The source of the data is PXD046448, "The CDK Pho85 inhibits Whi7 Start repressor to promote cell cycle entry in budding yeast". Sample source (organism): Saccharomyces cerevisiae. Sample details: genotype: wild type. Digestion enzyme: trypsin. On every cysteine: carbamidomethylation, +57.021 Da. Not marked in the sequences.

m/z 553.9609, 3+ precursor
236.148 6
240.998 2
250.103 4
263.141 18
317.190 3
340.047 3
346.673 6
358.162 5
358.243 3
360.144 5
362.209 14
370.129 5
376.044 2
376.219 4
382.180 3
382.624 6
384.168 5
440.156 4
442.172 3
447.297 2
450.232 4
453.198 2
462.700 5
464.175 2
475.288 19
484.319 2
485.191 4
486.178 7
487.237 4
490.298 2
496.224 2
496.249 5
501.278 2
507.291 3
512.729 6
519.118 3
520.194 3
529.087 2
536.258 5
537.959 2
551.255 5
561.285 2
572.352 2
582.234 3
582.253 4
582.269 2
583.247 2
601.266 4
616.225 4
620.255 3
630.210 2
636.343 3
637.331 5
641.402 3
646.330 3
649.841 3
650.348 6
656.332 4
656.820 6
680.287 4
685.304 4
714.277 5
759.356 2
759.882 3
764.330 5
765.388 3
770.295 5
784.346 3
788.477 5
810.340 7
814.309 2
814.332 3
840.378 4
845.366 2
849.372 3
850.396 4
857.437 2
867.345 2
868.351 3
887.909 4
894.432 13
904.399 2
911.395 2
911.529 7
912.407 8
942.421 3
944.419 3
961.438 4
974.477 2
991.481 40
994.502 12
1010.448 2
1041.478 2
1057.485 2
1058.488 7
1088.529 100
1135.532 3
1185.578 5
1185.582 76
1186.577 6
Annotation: 263.141 is b2 | 358.243 is y3-H2O | 362.209 is b3 | 447.297 is a4 | 453.198 is int PPEE | 475.288 is b4 | 485.191 is int PEEE | 487.237 is y8-H2O²⁺ | 496.249 is y8²⁺ | 507.291 is y4 | 536.258 is y9-NH3²⁺ | 572.352 is b5 | 636.343 is y5 | 649.841 is y11²⁺ | 765.388 is y6 | 894.432 is y7 | 974.477 is y8-NH3 | 991.481 is y8 | 1088.529 is y9 | 1185.582 is y10 | 1186.577 is y10 iso1
ID: VYVLPPPEEEMTKK
Confidence: secure
Other candidates: -
Modifications: none
Theoretical neutral mass: 1658.8589 Da
Precursor error: +1.2 ppm
Backbone bonds with an ion: 9 of 13
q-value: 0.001
Measured neutral mass: 1658.861 Da
Residues whose order the peaks leave open: V1-Y2, M11-K14